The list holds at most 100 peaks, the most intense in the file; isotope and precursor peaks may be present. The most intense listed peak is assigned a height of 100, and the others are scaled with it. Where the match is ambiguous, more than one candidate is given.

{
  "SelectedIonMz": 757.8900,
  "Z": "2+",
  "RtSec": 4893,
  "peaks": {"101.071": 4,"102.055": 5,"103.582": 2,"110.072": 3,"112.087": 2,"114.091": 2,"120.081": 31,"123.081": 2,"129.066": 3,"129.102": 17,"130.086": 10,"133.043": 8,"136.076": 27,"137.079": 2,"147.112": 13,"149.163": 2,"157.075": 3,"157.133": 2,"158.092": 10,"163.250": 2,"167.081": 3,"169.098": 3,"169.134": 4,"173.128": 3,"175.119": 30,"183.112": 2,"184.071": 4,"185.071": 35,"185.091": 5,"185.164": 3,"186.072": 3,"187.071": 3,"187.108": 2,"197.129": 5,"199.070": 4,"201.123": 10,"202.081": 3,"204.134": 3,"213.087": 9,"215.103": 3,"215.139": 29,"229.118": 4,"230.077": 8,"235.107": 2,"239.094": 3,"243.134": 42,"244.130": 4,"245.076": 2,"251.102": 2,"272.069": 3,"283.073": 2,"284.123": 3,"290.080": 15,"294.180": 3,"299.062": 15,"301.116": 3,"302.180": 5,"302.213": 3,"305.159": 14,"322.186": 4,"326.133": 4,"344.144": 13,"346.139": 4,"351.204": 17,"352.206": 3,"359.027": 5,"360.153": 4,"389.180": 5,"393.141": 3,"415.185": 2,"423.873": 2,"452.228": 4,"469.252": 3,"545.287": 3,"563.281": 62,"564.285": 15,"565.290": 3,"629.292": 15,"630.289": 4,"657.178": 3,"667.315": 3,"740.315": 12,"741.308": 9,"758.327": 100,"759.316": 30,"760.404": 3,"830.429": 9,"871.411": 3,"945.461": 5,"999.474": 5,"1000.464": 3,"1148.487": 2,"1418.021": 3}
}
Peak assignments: [(102.055, "imm. E"), (120.081, "imm. F"), (129.102, "y1-H2O"), (130.086, "y1-NH3"), (147.112, "y1"), (187.108, "y2-NH3"), (204.134, "y2"), (215.139, "a2"), (243.134, "b2"), (284.123, "internal DAP"), (294.180, "internal PVP"), (326.133, "internal EVD-H2O"), (344.144, "internal EVD"), (351.204, "y3"), (352.206, "y3 isotope"), (360.153, "internal PDF"), (415.185, "internal DLDA"), (563.281, "y5"), (564.285, "y5 isotope"), (565.290, "y5 2nd isotope"), (830.429, "y8"), (945.461, "y9")]
Candidate sequences:
* IEVDLDAPVPDFGK [confident, 99%]
Chemical formula: C69H107N15O23; Monoisotopic mass: 1513.7664 Da; Mass error: -0.6 ppm; Cleavages seen: 7 of 13; Protein: Carbamoyl phosphate synthase arginine-specific large chain (PHATRDRAFT_24195, B7GEG8); Location: 128-141; Protein's organism: Phaeodactylum tricornutum; Neutral mass: 1513.765 Da; Order taken from the database: I1-E2, V3-L5, A7-V9, P10-D11

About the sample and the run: Species sampled: Phaeodactylum tricornutum. Sample conditions: strain: Pt1 CCMP2561; material: cells; time: 7 days. Proteins were digested with trypsin. Mass spectrometer Q Exactive HF, fragmentation HCD.